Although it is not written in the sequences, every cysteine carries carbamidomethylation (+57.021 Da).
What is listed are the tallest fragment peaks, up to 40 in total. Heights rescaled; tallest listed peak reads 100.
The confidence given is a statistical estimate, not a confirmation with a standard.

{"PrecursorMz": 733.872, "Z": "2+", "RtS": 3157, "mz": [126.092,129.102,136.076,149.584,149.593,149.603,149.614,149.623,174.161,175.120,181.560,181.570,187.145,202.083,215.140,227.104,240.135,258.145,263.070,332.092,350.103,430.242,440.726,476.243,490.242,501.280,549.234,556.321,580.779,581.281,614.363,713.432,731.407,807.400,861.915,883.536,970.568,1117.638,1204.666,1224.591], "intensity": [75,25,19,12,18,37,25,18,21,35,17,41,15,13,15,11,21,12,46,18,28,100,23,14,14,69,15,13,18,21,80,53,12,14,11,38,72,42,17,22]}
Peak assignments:
imm(K(ac)-NH3) 126.092
y1 175.120
SK(ac)-H2O internal 240.135
SK(ac) internal 258.145
b2 263.070
b3-H2O 332.092
b3 350.103
y4 430.242
y5 501.280
y6 614.363
y7 713.432
y8 883.536
y9 970.568
y10 1117.638
y11 1204.666
What it could be: {"M(ox)DSFSK(ac)VLAPGTR": "99%"}
Mods: oxidation on M1 and acetylation on K6 | Bond coverage: 9 of 12 | Observed mass: 1465.729 Da | Residues the ladder does not order: M1-D2, P10-T12

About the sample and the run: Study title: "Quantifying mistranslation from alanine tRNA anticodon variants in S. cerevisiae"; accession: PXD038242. The origin of the sample is Saccharomyces cerevisiae. Bead-beating lysis, reduction/alkylation, LysC digestion (or Sulfo-NHS acetylation plus trypsin for Lys variants), C18 stage-tip desalting; C18 nanoLC 95-min gradient, Orbitrap Eclipse data-dependent HCD MS/MS. Sample conditions: material: cells; medium: medium lacking leucine and uracil. Digest: trypsin. Instrument and fragmentation method: Orbitrap Eclipse, HCD.